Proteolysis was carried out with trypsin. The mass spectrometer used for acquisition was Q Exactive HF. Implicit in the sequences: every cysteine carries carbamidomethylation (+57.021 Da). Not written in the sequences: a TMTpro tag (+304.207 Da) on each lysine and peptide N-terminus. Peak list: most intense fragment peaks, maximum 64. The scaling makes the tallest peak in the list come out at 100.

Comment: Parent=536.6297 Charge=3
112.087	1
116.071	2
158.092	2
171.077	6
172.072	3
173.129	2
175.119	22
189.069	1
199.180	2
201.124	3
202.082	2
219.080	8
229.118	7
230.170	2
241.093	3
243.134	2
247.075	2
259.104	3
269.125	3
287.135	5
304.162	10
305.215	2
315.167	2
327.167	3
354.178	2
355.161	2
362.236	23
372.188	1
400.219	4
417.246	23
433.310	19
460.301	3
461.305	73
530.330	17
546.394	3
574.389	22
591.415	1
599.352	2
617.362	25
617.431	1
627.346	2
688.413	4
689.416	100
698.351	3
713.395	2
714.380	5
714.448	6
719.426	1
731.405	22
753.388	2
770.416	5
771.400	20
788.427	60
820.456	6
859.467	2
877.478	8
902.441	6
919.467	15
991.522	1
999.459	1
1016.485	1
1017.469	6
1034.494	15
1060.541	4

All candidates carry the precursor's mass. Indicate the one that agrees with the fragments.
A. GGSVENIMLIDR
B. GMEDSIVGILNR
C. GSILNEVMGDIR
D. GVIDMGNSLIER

It's D: GVIDMGNSLIER. How many b and y ions match? 2 for A, 2 for B, 2 for C and 16 for D.

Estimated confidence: confident, 99%
Peak identities: 112.087 is Imm-R-NH3 | 158.092 is y1-NH3 | 172.072 is int(GN) | 173.129 is int(SL-CO) | 175.119 is y1 | 189.069 is int(MG) | 201.124 is int(SL) | 202.082 is int(NS) | 219.080 is int(DM-CO) | 229.118 is int(ID) | 241.093 is int(GNS-H2O) | 243.134 is int(IE) | 247.075 is int(DM) | 259.104 is int(GNS) | 287.135 is y2-NH3 | 304.162 is y2 | 305.215 is intact tag | 315.167 is int(NSL) | 362.236 is b1 | 372.188 is int(GNSL) | 400.219 is y3-NH3 | 417.246 is y3 | 433.310 is a2 | 461.305 is b2 | 530.330 is y4 | 546.394 is a3 | 574.389 is b3 | 599.352 is y5-H2O | 617.362 is y5 | 689.416 is b4 | 713.395 is y6-H2O | 714.380 is y6-NH3 | 731.405 is y6 | 770.416 is y7-H2O | 771.400 is y7-NH3 | 788.427 is y7 | 820.456 is b5 | 859.467 is b6-H2O | 877.478 is b6 | 902.441 is y8-NH3 | 919.467 is y8 | 991.522 is b7 | 1016.485 is y9-H2O | 1017.469 is y9-NH3 | 1034.494 is y9 | 1060.541 is b8-H2O